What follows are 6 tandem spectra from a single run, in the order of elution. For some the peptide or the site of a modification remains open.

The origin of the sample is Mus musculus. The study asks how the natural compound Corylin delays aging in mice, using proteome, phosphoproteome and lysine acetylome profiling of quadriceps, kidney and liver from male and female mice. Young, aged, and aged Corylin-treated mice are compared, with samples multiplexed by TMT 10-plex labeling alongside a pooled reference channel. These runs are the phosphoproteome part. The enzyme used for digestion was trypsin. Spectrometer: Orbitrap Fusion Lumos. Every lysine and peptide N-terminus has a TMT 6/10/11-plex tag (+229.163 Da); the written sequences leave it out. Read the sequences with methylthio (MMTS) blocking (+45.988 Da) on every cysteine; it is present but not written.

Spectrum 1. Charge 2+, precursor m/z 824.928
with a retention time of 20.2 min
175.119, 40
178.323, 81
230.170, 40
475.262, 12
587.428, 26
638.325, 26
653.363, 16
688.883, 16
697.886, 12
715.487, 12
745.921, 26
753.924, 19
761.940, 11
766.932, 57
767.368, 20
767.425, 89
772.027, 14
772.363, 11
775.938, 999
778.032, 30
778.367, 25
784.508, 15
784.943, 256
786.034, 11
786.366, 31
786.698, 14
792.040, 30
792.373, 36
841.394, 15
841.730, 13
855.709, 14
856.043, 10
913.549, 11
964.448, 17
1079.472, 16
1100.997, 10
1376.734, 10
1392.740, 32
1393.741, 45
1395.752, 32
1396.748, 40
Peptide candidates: {"KQS[Phospho]EYTQAR": 0.98}
Matched peaks:
175.119, 40 [y1]
178.323, 81 [?]
230.170, 40 [cleaved tag]
475.262, 12 [y4]
587.428, 26 [b1]
638.325, 26 [y5]
653.363, 16 [b7-H3PO4(2+)]
688.883, 16 [b8-H3PO4(2+)]
697.886, 12 [?]
715.487, 12 [b2]
745.921, 26 [?]
753.924, 19 [?]
761.940, 11 [?]
766.932, 57 [?]
767.368, 20 [y6]
767.425, 89 [?]
772.027, 14 [?]
772.363, 11 [?]
775.938, 999 [precursor-H3PO4(2+)]
778.032, 30 [?]
778.367, 25 [?]
784.508, 15 [b3-H3PO4]
784.943, 256 [?]
786.034, 11 [?]
786.366, 31 [?]
786.698, 14 [?]
792.040, 30 [?]
792.373, 36 [?]
841.394, 15 [?]
841.730, 13 [?]
855.709, 14 [?]
856.043, 10 [?]
913.549, 11 [b4-H3PO4]
964.448, 17 [y8-H3PO4]
1079.472, 16 [?]
1100.997, 10 [?]
1376.734, 10 [?]
1392.740, 32 [?]
1393.741, 45 [?]
1395.752, 32 [?]
1396.748, 40 [?]

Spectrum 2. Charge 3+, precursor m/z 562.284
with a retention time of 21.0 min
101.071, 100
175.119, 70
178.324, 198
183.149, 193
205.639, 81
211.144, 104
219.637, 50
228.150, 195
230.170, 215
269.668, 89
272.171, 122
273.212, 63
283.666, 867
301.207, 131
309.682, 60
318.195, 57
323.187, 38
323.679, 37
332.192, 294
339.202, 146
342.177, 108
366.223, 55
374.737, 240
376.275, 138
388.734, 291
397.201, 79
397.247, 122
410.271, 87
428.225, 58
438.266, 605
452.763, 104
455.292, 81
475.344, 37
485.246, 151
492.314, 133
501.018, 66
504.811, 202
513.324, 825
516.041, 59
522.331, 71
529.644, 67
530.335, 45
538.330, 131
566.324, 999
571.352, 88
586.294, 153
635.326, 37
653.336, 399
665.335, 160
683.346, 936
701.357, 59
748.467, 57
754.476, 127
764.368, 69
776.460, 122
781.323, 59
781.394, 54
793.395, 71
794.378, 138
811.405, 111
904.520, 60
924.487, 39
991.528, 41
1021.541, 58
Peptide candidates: {"AHQPLQPTGPSS[Phospho]R": 0.50, "AHQPLQPTGPS[Phospho]SR": 0.45}
The doubt is over which residue is modified.
Matched peaks (best match):
101.071, 100 [Imm-Q]
175.119, 70 [y1]
178.324, 198 [?]
183.149, 193 [PL-CO internal]
205.639, 81 [?]
211.144, 104 [PL internal]
219.637, 50 [b2(2+)]
228.150, 195 [?]
230.170, 215 [cleaved tag]
269.668, 89 [?]
272.171, 122 [?]
273.212, 63 [a1]
283.666, 867 [b3(2+)]
301.207, 131 [b1]
309.682, 60 [?]
318.195, 57 [?]
323.187, 38 [b4-H2O(2+)]
323.679, 37 [b4-NH3(2+)]
332.192, 294 [b4(2+)]
339.202, 146 [QPL internal]
342.177, 108 [y7-H3PO4(2+)]
366.223, 55 [?]
374.737, 240 [?]
376.275, 138 [?]
388.734, 291 [b5(2+)]
397.201, 79 [?]
397.247, 122 [?]
410.271, 87 [a2]
428.225, 58 [y4-H3PO4]
438.266, 605 [b2]
452.763, 104 [b6(2+)]
455.292, 81 [?]
475.344, 37 [?]
485.246, 151 [y5-H3PO4]
492.314, 133 [?]
501.018, 66 [?]
504.811, 202 [?]
513.324, 825 [?]
516.041, 59 [?]
522.331, 71 [?]
529.644, 67 [?]
530.335, 45 [?]
538.330, 131 [a3]
566.324, 999 [b3]
571.352, 88 [?]
586.294, 153 [y6-H3PO4]
635.326, 37 [?]
653.336, 399 [?]
665.335, 160 [?]
683.346, 936 [y7-H3PO4]
701.357, 59 [?]
748.467, 57 [a5]
754.476, 127 [?]
764.368, 69 [?]
776.460, 122 [b5]
781.323, 59 [y7]
781.394, 54 [?]
793.395, 71 [?]
794.378, 138 [?]
811.405, 111 [y8-H3PO4]
904.520, 60 [b6]
924.487, 39 [y9-H3PO4]
991.528, 41 [?]
1021.541, 58 [y10-H3PO4]

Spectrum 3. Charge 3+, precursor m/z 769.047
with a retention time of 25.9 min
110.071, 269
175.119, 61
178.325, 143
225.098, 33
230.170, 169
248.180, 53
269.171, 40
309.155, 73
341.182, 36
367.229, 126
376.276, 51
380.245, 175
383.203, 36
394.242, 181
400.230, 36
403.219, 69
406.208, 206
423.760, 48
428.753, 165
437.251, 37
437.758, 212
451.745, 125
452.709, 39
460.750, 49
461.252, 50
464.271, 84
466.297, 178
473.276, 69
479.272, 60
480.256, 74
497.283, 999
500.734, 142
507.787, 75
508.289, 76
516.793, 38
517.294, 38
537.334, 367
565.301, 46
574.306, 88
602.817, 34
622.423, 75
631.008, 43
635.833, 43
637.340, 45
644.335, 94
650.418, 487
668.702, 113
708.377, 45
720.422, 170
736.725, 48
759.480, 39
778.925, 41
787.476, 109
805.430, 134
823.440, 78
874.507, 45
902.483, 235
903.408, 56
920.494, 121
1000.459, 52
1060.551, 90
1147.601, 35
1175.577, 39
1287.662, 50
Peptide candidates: {"HVALHSASN[Deamidated]GTPPAGT[Phospho]PPGAR": 0.90}
Matched peaks:
110.071, 269 [Imm-H]
175.119, 61 [y1]
178.325, 143 [?]
225.098, 33 [HS internal]
230.170, 169 [cleaved tag]
248.180, 53 [?]
269.171, 40 [b3(2+)]
309.155, 73 [?]
341.182, 36 [?]
367.229, 126 [b1]
376.276, 51 [?]
380.245, 175 [?]
383.203, 36 [y4-NH3]
394.242, 181 [b5(2+)]
400.230, 36 [y4]
403.219, 69 [y9-H3PO4(2+)]
406.208, 206 [?]
423.760, 48 [?]
428.753, 165 [b6-H2O(2+)]
437.251, 37 [?]
437.758, 212 [b6(2+)]
451.745, 125 [y10-H3PO4(2+)]
452.709, 39 [?]
460.750, 49 [?]
461.252, 50 [?]
464.271, 84 [b7-H2O(2+)]
466.297, 178 [b2]
473.276, 69 [b7(2+)]
479.272, 60 [?]
480.256, 74 [y5-NH3]
497.283, 999 [y5]
500.734, 142 [y10(2+)]
507.787, 75 [b8-H2O(2+)]
508.289, 76 [b8-H2O(2+)+i]
516.793, 38 [b8(2+)]
517.294, 38 [b8(2+)+i]
537.334, 367 [b3]
565.301, 46 [b9-H2O(2+)]
574.306, 88 [b9(2+)]
602.817, 34 [b10(2+)]
622.423, 75 [a4]
631.008, 43 [?]
635.833, 43 [?]
637.340, 45 [y7-H3PO4]
644.335, 94 [b11-H2O(2+)]
650.418, 487 [b4]
668.702, 113 [?]
708.377, 45 [y8-H3PO4]
720.422, 170 [?]
736.725, 48 [?]
759.480, 39 [a5]
778.925, 41 [?]
787.476, 109 [b5]
805.430, 134 [y9-H3PO4]
823.440, 78 [?]
874.507, 45 [b6]
902.483, 235 [y10-H3PO4]
903.408, 56 [y9]
920.494, 121 [?]
1000.459, 52 [y10]
1060.551, 90 [y12-H3PO4]
1147.601, 35 [b9]
1175.577, 39 [y13-H3PO4]
1287.662, 50 [b11-H2O]

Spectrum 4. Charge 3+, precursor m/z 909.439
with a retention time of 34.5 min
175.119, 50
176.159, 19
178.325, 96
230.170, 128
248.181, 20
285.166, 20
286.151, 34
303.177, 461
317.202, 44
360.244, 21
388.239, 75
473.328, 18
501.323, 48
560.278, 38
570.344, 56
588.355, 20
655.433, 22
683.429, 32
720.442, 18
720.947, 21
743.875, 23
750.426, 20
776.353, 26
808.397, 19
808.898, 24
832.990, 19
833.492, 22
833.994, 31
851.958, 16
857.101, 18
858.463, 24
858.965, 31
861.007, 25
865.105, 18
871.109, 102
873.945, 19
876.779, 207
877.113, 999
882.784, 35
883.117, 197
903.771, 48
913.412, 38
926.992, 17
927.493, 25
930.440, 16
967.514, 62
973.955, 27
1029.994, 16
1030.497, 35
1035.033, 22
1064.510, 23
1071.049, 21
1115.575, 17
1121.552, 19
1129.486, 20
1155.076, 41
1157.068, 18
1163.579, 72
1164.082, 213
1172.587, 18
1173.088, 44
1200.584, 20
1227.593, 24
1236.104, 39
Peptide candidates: {"SALSIS[Phospho]GGEEKSEHSEAADQR": 0.55, "SALS[Phospho]ISGGEEKSEHSEAADQR": 0.45}
The doubt is over which residue is modified.
Matched peaks (best match):
175.119, 50 [y1]
176.159, 19 [?]
178.325, 96 [?]
230.170, 128 [cleaved tag]
248.181, 20 [?]
285.166, 20 [y2-H2O]
286.151, 34 [y2-NH3]
303.177, 461 [y2]
317.202, 44 [b1]
360.244, 21 [a2]
388.239, 75 [b2]
473.328, 18 [a3]
501.323, 48 [b3]
560.278, 38 [y5]
570.344, 56 [b4-H2O]
588.355, 20 [b4]
655.433, 22 [?]
683.429, 32 [b5-H2O]
720.442, 18 [?]
720.947, 21 [?]
743.875, 23 [y11(2+)]
750.426, 20 [b11-H3PO4(2+)]
776.353, 26 [y7]
808.397, 19 [y12(2+)]
808.898, 24 [y12(2+)+i]
832.990, 19 [?]
833.492, 22 [?]
833.994, 31 [?]
851.958, 16 [?]
857.101, 18 [?]
858.463, 24 [b13-H3PO4(2+)]
858.965, 31 [b13-H3PO4(2+)+i]
861.007, 25 [?]
865.105, 18 [?]
871.109, 102 [?]
873.945, 19 [?]
876.779, 207 [precursor-H3PO4(3+)]
877.113, 999 [?]
882.784, 35 [?]
883.117, 197 [?]
903.771, 48 [precursor-NH3(3+)]
913.412, 38 [y8]
926.992, 17 [b14-H3PO4(2+)]
927.493, 25 [b14-H3PO4(2+)+i]
930.440, 16 [?]
967.514, 62 [?]
973.955, 27 [?]
1029.994, 16 [?]
1030.497, 35 [?]
1035.033, 22 [b16-H3PO4(2+)]
1064.510, 23 [y18-H3PO4(2+)]
1071.049, 21 [?]
1115.575, 17 [?]
1121.552, 19 [?]
1129.486, 20 [y10]
1155.076, 41 [?]
1157.068, 18 [?]
1163.579, 72 [b19-H3PO4(2+)]
1164.082, 213 [?]
1172.587, 18 [?]
1173.088, 44 [?]
1200.584, 20 [?]
1227.593, 24 [?]
1236.104, 39 [?]

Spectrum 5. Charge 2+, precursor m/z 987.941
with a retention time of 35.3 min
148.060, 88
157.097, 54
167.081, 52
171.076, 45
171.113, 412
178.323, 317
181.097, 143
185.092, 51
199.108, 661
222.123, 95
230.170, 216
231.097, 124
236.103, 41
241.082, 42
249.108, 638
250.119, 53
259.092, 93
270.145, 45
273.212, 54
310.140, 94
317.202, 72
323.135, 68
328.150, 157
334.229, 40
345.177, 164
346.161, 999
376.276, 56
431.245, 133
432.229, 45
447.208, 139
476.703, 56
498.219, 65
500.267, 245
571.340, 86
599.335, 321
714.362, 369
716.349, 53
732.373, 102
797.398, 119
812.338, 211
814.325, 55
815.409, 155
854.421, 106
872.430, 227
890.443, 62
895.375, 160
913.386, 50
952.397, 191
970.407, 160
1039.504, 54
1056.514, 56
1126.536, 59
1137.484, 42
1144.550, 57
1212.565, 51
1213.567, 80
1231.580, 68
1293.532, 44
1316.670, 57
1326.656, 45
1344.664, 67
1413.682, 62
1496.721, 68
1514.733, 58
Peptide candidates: {"SNS[Phospho]VDTGPSSSLSTPTE": 0.99}
Matched peaks:
148.060, 88 [y1]
157.097, 54 [PS-CO internal]
167.081, 52 [PS-H2O internal]
171.076, 45 [?]
171.113, 412 [TP-CO internal]
178.323, 317 [?]
181.097, 143 [TP-H2O internal]
185.092, 51 [PS internal]
199.108, 661 [TP internal]
222.123, 95 [?]
230.170, 216 [cleaved tag]
231.097, 124 [y2-H2O]
236.103, 41 [?]
241.082, 42 [?]
249.108, 638 [y2]
250.119, 53 [?]
259.092, 93 [?]
270.145, 45 [?]
273.212, 54 [?]
310.140, 94 [?]
317.202, 72 [b1]
323.135, 68 [?]
328.150, 157 [y3-H2O]
334.229, 40 [?]
345.177, 164 [?]
346.161, 999 [y3]
376.276, 56 [?]
431.245, 133 [b2]
432.229, 45 [?]
447.208, 139 [y4]
476.703, 56 [?]
498.219, 65 [?]
500.267, 245 [b3-H3PO4]
571.340, 86 [?]
599.335, 321 [b4-H3PO4]
714.362, 369 [b5-H3PO4]
716.349, 53 [y7-H2O]
732.373, 102 [?]
797.398, 119 [?]
812.338, 211 [b5]
814.325, 55 [?]
815.409, 155 [b6-H3PO4]
854.421, 106 [?]
872.430, 227 [b7-H3PO4]
890.443, 62 [?]
895.375, 160 [b6-H2O]
913.386, 50 [b6]
952.397, 191 [b7-H2O]
970.407, 160 [b7]
1039.504, 54 [?]
1056.514, 56 [b9-H3PO4]
1126.536, 59 [?]
1137.484, 42 [?]
1144.550, 57 [?]
1212.565, 51 [?]
1213.567, 80 [?]
1231.580, 68 [?]
1293.532, 44 [?]
1316.670, 57 [?]
1326.656, 45 [?]
1344.664, 67 [?]
1413.682, 62 [?]
1496.721, 68 [?]
1514.733, 58 [?]

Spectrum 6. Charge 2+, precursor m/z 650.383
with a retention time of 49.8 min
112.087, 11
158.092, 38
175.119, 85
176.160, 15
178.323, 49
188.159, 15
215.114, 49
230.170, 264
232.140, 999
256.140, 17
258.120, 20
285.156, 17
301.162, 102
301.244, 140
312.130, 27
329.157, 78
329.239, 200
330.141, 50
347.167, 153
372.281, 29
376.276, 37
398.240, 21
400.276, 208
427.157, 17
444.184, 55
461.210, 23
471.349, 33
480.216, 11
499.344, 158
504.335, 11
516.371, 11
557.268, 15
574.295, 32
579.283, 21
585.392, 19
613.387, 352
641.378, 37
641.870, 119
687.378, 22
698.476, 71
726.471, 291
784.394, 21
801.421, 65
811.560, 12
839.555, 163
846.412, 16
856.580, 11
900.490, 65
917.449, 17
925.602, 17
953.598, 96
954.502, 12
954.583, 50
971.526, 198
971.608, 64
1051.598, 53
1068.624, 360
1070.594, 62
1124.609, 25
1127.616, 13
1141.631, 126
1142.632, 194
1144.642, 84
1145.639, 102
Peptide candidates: {"VAVNILNN[Deamidated]GR": 0.99}
Matched peaks:
112.087, 11 [Imm-R-NH3]
158.092, 38 [y1-NH3]
175.119, 85 [y1]
176.160, 15 [?]
178.323, 49 [?]
188.159, 15 [?]
215.114, 49 [y2-NH3]
230.170, 264 [cleaved tag]
232.140, 999 [y2]
256.140, 17 [?]
258.120, 20 [?]
285.156, 17 [AVN internal]
301.162, 102 [?]
301.244, 140 [a1]
312.130, 27 [?]
329.157, 78 [y3-H2O]
329.239, 200 [b1]
330.141, 50 [y3-NH3]
347.167, 153 [y3]
372.281, 29 [a2]
376.276, 37 [?]
398.240, 21 [AVNI internal]
400.276, 208 [b2]
427.157, 17 [?]
444.184, 55 [y4-NH3]
461.210, 23 [y4]
471.349, 33 [a3]
480.216, 11 [?]
499.344, 158 [b3]
504.335, 11 [?]
516.371, 11 [?]
557.268, 15 [y5-NH3]
574.295, 32 [y5]
579.283, 21 [?]
585.392, 19 [a4]
613.387, 352 [b4]
641.378, 37 [precursor-H2O(2+)]
641.870, 119 [precursor-NH3(2+)]
687.378, 22 [y6]
698.476, 71 [a5]
726.471, 291 [b5]
784.394, 21 [y7-NH3]
801.421, 65 [y7]
811.560, 12 [a6]
839.555, 163 [b6]
846.412, 16 [?]
856.580, 11 [?]
900.490, 65 [y8]
917.449, 17 [?]
925.602, 17 [a7]
953.598, 96 [b7]
954.502, 12 [y9-NH3]
954.583, 50 [?]
971.526, 198 [y9]
971.608, 64 [?]
1051.598, 53 [b8-NH3]
1068.624, 360 [b8]
1070.594, 62 [?]
1124.609, 25 [?]
1127.616, 13 [?]
1141.631, 126 [?]
1142.632, 194 [?]
1144.642, 84 [?]
1145.639, 102 [?]